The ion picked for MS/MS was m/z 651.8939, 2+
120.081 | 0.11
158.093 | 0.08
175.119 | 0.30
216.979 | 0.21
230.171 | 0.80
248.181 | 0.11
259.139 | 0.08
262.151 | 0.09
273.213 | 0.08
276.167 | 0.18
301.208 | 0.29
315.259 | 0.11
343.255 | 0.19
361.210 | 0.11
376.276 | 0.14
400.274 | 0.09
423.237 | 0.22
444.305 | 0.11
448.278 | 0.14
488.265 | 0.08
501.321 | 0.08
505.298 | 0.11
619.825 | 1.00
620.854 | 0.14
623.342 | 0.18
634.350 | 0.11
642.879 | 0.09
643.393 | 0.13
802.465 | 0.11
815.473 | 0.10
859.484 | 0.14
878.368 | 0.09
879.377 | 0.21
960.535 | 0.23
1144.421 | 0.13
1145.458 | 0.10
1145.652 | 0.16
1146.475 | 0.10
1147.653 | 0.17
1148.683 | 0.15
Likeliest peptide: [TMT6plex]-LTGPSNQK[TMT6plex]
Estimated probability: 98%
PTMs: a TMT 6/10/11-plex tag on the N-terminus and a TMT 6/10/11-plex tag on K8
Theoretical neutral mass: 1301.7709 Da
Intensity explained: 27%
Bond coverage: 4 of 7
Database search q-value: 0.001
Observed mass: 1301.773 Da
Peaks accounted for: 230.171 = intact tag, 315.259 = a1, 343.255 = b1, 376.276 = y1, 444.305 = b2, 501.321 = b3, 802.465 = y5, 859.484 = y6, 960.535 = y7

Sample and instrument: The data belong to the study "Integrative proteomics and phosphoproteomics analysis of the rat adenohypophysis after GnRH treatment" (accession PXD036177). The sample under study is from Rattus norvegicus. The sample: material: adenohypophysis; multiplexed conditions: negative control and GnRH (gonadorelin) treated. Digestion of the proteins employed trypsin. Spectra were recorded on Q Exactive HF using HCD fragmentation.